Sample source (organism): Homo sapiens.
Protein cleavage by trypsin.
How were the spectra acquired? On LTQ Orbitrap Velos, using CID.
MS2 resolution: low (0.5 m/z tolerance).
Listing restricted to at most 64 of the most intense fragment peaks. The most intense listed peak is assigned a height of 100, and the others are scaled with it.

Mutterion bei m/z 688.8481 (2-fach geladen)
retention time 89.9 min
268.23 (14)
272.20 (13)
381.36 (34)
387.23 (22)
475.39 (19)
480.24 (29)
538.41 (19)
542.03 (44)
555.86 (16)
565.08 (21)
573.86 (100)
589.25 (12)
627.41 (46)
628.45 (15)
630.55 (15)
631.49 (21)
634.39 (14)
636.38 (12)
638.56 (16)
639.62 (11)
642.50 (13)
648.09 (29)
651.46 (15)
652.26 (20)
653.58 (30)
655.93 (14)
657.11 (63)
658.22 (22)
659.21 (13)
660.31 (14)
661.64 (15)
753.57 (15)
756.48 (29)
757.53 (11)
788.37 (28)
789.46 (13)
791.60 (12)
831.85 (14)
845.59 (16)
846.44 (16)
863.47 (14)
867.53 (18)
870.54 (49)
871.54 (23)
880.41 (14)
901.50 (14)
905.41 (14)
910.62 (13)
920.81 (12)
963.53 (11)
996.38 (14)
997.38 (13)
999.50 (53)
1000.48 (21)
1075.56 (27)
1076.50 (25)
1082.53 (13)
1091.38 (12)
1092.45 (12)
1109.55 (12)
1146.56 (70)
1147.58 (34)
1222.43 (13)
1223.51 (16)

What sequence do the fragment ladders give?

Precursor m/z 688.8481, charge 2+, neutral mass 1375.682 Da.

For the y series, read from the C-terminus and start from water plus a proton (19.018):
y? 268.23: +249.21 = residues not identified by this step
y? 381.36: +113.13 = L/I
y? 480.24: +98.88 = V
y? 627.41: +147.17 = F
y? 756.48: +129.07 = E
y? 870.54: +114.06 = N
y? 999.50: +128.96 = E
y? 1146.56: +147.06 = a mass that would fit F, or M(+15.99)
The whole peptide (MH+) lies 230.13 above the last y ion, matching a gap that could be D + D, or E + T, or M + V

b series, reading in from the N-terminus, initial value a proton (1.007):
b? 996.38: +995.37 = residues not identified by this step
b? 1109.55: +113.17 = L/I
MH+ less water exceeds the last b ion by 249.13, corresponding to residues not identified by this step

Combined: [230.13][147.06]ENEFVL[249.21]. These steps give only the mass of each gap. L is written for L/I.

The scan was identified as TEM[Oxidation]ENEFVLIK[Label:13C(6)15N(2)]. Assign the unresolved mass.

- TE: calculated 230.090, observed 230.13
- M[Oxidation]: calculated 147.035, observed 147.06
- IK[Label:13C(6)15N(2)]: calculated 249.193, observed 249.21
The whole peptide comes to 1375.678 Da, against 1375.682 measured.

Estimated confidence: 99%
Ions assigned:
y2: 268.23
y3: 381.36
y4: 480.24
y9^2+: 573.86
y5: 627.41
y5 isotope: 628.45
y6: 756.48
y6 isotope: 757.53
y7: 870.54
y7 isotope: 871.54
b8: 996.38
y8: 999.50
y8 isotope: 1000.48
b9-H2O: 1091.38
b9: 1109.55
y9: 1146.56
y9 isotope: 1147.58